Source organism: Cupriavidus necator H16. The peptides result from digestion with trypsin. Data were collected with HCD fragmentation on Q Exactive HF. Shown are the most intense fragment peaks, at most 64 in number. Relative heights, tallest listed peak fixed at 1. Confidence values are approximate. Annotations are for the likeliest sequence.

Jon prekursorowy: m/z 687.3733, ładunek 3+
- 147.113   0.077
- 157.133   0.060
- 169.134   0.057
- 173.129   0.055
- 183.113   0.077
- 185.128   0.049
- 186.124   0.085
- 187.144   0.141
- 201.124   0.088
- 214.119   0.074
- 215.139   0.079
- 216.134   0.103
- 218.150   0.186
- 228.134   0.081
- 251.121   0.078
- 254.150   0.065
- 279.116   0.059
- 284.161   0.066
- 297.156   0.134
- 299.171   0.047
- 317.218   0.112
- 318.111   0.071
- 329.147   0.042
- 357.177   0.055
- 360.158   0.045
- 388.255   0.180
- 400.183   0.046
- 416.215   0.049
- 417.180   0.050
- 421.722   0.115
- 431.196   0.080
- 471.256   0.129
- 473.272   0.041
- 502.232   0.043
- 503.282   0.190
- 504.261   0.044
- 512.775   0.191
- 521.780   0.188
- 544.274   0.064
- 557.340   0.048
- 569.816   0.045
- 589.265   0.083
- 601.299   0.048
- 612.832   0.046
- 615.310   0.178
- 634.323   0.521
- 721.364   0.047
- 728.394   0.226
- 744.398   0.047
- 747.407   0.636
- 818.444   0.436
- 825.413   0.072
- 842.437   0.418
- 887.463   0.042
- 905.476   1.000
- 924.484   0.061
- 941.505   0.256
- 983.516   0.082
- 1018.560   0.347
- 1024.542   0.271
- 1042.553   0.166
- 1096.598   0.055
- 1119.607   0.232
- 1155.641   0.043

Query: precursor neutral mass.
First m/z − 1.00728, then × 3: 2059.098 Da.

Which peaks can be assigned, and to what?
147.113 is y(1), 218.150 is y(2), 317.218 is y(3), 388.255 is y(4), 503.282 is y(5), 634.323 is y(6), 747.407 is y(7), 818.444 is y(8), 905.476 is y(9), 1018.560 is y(10), 1119.607 is y(11), 216.134 is b(2), 416.215 is b(4), 544.274 is b(5), 615.310 is b(6), 728.394 is b(7), 842.437 is b(8), 421.722 is b(8)²⁺, 941.505 is b(9), 471.256 is b(9)²⁺, 1042.553 is b(10), 521.780 is b(10)²⁺, 1155.641 is b(11), 201.124 is y(2)-NH3, 825.413 is b(8)-NH3, 924.484 is b(9)-NH3, 1024.542 is b(10)-H2O, 512.775 is b(10)-H2O²⁺, 612.832 is b(12)-H2O²⁺, 157.133 is internal-AL-CO, 185.128 is internal-AL, 186.124 is internal-NV-CO, 187.144 is internal-TL-CO, 214.119 is internal-NV, 215.139 is internal-TL, 228.134 is internal-LN, 299.171 is internal-ALN, 318.111 is internal-MDA, 329.147 is internal-AEQ, 357.177 is internal-DAVA, 360.158 is internal-IMD, 400.183 is internal-AEQA, 417.180 is internal-MDAV, 431.196 is internal-AIMD

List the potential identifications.
SKAEQALNVTLSAIMDAVAK [0.99]

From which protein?
DNA-binding protein HU family (hupB2, Q0K5I0), residues 20 to 39.

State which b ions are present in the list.
b2, b4, b5, b6, b7, b8, b9, b10 and b11.

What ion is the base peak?
That peak, m/z 905.476, is y(9): the last 9 residues (SAIMDAVAK), charge 1+.